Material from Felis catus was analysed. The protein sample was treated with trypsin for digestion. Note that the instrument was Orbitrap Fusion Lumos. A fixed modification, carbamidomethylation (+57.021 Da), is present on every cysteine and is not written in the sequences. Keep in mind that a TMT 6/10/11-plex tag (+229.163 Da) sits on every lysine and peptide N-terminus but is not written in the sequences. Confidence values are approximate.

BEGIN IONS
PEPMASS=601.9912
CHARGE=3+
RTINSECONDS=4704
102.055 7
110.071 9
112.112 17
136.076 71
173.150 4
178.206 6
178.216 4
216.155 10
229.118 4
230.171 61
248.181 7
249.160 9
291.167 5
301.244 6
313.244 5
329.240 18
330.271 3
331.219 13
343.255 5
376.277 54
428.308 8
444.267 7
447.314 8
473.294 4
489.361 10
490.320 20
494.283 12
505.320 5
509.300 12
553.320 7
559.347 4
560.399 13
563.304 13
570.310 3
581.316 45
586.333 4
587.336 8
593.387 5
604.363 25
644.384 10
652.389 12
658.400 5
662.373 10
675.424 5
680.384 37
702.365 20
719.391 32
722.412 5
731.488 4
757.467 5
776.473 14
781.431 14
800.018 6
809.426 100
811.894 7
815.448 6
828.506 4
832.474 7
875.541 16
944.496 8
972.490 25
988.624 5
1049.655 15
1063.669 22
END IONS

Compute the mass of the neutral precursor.
It is 1802.952 Da, since (m/z − 1.00728) × 3 gives that value.

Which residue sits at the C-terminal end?
Lysine (K).

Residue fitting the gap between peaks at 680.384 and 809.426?
Gap: 129.042 | Match: glutamate (E) | Residue mass: 129.043

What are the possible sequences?
  TYSVEYLDNNK (very strong)

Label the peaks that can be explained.
imm. E: 102.06
imm. Y: 136.08
int. VE: 229.12
intact tag: 230.17
b1: 331.22
y1: 376.28
y2-NH3: 473.29
y2: 490.32
b2: 494.28
a3: 553.32
b3-H2O: 563.30
b3: 581.32
y3-NH3: 587.34
y3: 604.36
a4: 652.39
b4-H2O: 662.37
b4: 680.38
y4-NH3: 702.37
y4: 719.39
a5: 781.43
b5: 809.43
y5-NH3: 815.45
y5: 832.47
a6: 944.50
b6: 972.49

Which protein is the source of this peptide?
Lecithin-cholesterol acyltransferase (LCAT, A0ABI7W3W3), residues 130 to 140.